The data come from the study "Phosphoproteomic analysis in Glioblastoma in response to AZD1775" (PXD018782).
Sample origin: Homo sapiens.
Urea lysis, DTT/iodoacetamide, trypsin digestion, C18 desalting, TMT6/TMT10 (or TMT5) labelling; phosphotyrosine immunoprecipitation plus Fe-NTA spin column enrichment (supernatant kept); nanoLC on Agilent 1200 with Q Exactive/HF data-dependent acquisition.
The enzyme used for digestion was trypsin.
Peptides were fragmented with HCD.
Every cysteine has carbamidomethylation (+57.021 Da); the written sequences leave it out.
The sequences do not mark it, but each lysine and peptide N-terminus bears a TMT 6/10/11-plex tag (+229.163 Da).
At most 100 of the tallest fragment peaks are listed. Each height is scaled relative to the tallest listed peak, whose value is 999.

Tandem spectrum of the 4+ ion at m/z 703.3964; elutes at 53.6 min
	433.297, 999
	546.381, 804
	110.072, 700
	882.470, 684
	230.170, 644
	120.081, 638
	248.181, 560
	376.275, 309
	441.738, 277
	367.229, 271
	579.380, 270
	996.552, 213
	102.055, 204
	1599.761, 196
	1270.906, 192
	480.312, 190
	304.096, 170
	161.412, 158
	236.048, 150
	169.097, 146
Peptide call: HLVMGDIPAAVNAFQEAASLLGK
Estimated confidence: 90%
PTMs: only the fixed ones
Molecular formula: C121[13C]8H210N30[15N]2O35S
Calculated mass: 2809.5566 Da
Mass error: -0.0 ppm
Intensity explained: 81%
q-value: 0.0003
Observed mass: 2809.556 Da
Residues whose order the peaks leave open: M4-D6, I7-L20
Fragment annotation:
433.297,y(2)+
546.381,y(3)+
110.072,imm H
882.470,b(6)+
230.170,whole tag
120.081,imm F
376.275,y(1)+
441.738,b(6)++
367.229,b(1)+
579.380,b(3)+
102.055,imm E
480.312,b(2)+
304.096,int(MGD)
169.097,int(PA)